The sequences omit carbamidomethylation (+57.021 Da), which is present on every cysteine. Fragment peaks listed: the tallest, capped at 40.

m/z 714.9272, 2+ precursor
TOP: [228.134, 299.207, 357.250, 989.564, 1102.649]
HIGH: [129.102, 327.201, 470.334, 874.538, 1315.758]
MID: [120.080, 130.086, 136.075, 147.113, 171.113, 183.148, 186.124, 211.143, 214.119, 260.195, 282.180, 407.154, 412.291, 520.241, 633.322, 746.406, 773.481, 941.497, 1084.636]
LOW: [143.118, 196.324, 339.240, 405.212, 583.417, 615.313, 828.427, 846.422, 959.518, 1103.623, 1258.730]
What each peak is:
- y1+, 147.113
- y2+, 260.195
- y3+, 357.250
- y4+, 470.334
- y5+, 583.417
- y6+, 773.481
- y7+, 874.538
- y8+, 989.564
- y9+, 1102.649
- y11+, 1258.730
- y12+, 1315.758
- b2+, 171.113
- b3+, 228.134
- b4+, 327.201
- b9+, 959.518
- y1-H2O+, 129.102
- y1-NH3+, 130.086
- y3-H2O+, 339.240
- y9-H2O+, 1084.636
- b8-H2O+, 828.427
- b9-H2O+, 941.497
- a2+, 143.118
- a4+, 299.207
- int. LP-CO, 183.148
- int. LP, 211.143
- int. GGV, 214.119
- int. TW[Trp->Kynurenin]L, 405.212
- int. DTW[Trp->Kynurenin], 407.154
- int. LDTW[Trp->Kynurenin], 520.241
Proposed peptide: IGGVLDTW[Trp->Kynurenin]LLPLK (prob. 0.90)
PTMs: oxidation to kynurenine on W8 | Formula: C68H113N15O18 | Bonds covered: 12 of 12 | Protein match: Carbonic anhydrase (cas1, C1L335)

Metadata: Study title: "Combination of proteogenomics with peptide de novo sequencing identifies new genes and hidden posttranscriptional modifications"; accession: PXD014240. Derived from Sordaria macrospora. The sample: strain: R19027 (wild type); genotype: wild type; genome: PRJNA391581; material: mycelium; time: 7 days; medium: BMM liquid medium; method: trypsin digestion, pH 8. Digestion enzyme: trypsin.